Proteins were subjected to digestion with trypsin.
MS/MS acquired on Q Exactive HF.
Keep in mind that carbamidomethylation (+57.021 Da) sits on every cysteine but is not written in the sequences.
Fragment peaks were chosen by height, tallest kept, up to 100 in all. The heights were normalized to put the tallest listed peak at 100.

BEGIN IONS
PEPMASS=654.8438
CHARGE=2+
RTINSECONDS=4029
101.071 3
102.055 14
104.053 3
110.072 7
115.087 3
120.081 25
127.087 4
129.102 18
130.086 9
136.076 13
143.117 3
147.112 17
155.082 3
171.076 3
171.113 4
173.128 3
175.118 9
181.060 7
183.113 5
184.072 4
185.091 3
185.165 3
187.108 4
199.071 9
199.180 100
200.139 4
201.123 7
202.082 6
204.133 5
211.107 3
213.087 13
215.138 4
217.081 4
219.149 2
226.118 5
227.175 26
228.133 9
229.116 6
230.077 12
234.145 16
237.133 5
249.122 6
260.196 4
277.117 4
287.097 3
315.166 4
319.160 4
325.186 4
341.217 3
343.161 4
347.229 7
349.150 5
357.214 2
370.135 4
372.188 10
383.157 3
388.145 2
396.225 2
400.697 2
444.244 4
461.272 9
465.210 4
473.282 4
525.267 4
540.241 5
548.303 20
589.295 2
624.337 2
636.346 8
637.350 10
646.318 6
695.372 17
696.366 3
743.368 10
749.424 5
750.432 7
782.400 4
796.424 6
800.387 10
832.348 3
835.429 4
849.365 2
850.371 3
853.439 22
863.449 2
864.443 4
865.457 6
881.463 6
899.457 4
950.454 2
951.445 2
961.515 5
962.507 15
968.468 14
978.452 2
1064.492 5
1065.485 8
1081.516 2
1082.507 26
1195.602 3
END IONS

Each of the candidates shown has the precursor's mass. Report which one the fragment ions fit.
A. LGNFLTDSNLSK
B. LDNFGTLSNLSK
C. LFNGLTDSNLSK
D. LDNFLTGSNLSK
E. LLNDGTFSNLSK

E (LLNDGTFSNLSK). b and y ion matches: 7 for A, 8 for B, 6 for C, 8 for D and 13 for E.

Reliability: firm
Marked peaks: y1 at 147.11; y2 at 234.15; y3 at 347.23; y4 at 461.27; y5 at 548.30; y6 at 695.37; y7 at 796.42; y8 at 853.44; y9 at 968.47; y10 at 1082.51; y11 at 1195.60; b2 at 227.18; b3 at 341.22; y1-H2O at 129.10; y1-NH3 at 130.09; y4-NH3 at 444.24; y8-H2O at 835.43; y9-H2O at 950.45; y9-NH3 at 951.45; y10-H2O at 1064.49; y10-NH3 at 1065.49; y11-H2O++ at 589.30; b7-H2O at 743.37; a2 at 199.18; LS-CO internal at 173.13; LS-H2O internal at 183.11; SN-H2O internal at 184.07; LN-CO internal at 200.14; LS internal at 201.12; SN internal at 202.08; LN internal at 228.13; ND internal at 230.08; TF internal at 249.12; NDG internal at 287.10; SNL internal at 315.17; LND internal at 343.16; FSN internal at 349.15; NDGT internal at 388.15; imm F at 120.08